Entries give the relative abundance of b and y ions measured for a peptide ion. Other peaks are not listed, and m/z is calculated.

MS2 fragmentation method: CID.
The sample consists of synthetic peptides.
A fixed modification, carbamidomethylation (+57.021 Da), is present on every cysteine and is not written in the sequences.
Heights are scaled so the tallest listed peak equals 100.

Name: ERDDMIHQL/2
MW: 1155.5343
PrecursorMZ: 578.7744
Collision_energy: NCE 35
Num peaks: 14
260.160 6 y(2)
397.219 13 y(3)
401.178 3 b(3)
449.198 24 b(7)++
510.303 3 y(4)
513.227 100 b(8)++
514.253 15 y(8)++
516.205 10 b(4)
641.344 5 y(5)
647.245 4 b(5)
756.371 2 y(6)
760.329 23 b(6)
871.398 1 y(7)
897.388 32 b(7)

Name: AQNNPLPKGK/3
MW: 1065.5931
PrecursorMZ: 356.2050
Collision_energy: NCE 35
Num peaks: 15
147.113 2 y(1)
200.103 22 b(2)
215.145 3 y(4)++
314.146 2 b(3)
320.213 8 y(6)++
332.229 9 y(3)
377.235 6 y(7)++
428.189 11 b(4)
429.282 60 y(4)
432.240 1 b(8)++
434.256 100 y(8)++
460.751 4 b(9)++
498.285 8 y(9)++
525.242 20 b(5)
639.419 10 y(6)

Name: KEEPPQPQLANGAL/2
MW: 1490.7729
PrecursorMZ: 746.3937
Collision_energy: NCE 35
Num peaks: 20
374.203 1 y(4)
387.187 17 b(3)
445.241 3 y(5)
484.240 1 b(4)
558.325 3 y(6)
581.293 2 b(5)
616.817 5 b(11)++
645.328 13 b(12)++
680.846 39 b(13)++
709.352 100 b(6)
783.436 44 y(8)
806.404 1 b(7)
911.495 2 y(9)
934.463 9 b(8)
1008.547 1 y(10)
1047.547 22 b(9)
1105.600 28 y(11)
1118.584 28 b(10)
1232.627 1 b(11)
1234.643 1 y(12)

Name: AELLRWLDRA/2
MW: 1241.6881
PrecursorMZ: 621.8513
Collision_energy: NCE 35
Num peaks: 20
201.087 3 b(2)
246.156 13 y(2)
314.171 3 b(3)
361.183 2 y(3)
385.221 1 b(6)++
408.727 2 y(6)++
427.255 2 b(4)
441.763 1 b(7)++
465.269 2 y(7)++
474.267 7 y(4)
499.277 3 b(8)++
521.811 43 y(8)++
577.327 46 b(9)++
583.356 91 b(5)
586.333 100 y(9)++
660.346 10 y(5)
769.436 2 b(6)
816.448 3 y(6)
882.520 5 b(7)
997.547 35 b(8)

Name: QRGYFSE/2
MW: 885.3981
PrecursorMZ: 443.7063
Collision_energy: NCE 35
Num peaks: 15
148.060 39 y(1)
235.092 82 y(2)
253.130 3 b(4)++
285.167 10 b(2)
326.664 3 b(5)++
342.188 4 b(3)
370.180 22 b(6)++
379.677 7 y(6)++
382.161 25 y(3)
505.252 30 b(4)
545.224 2 y(4)
602.246 8 y(5)
652.320 100 b(5)
739.352 79 b(6)
758.347 2 y(6)

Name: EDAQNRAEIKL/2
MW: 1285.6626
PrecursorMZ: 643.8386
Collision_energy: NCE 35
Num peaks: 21
245.077 1 b(2)
260.197 27 y(2)
316.114 2 b(3)
373.281 27 y(3)
444.173 1 b(4)
457.702 6 b(8)++
486.285 1 y(8)++
502.324 4 y(4)
514.244 11 b(9)++
521.804 100 y(9)++
558.215 1 b(5)
573.361 4 y(5)
578.291 15 b(10)++
579.317 44 y(10)++
714.317 5 b(6)
729.462 2 y(6)
785.354 10 b(7)
843.505 7 y(7)
914.396 73 b(8)
971.563 1 y(8)
1027.480 89 b(9)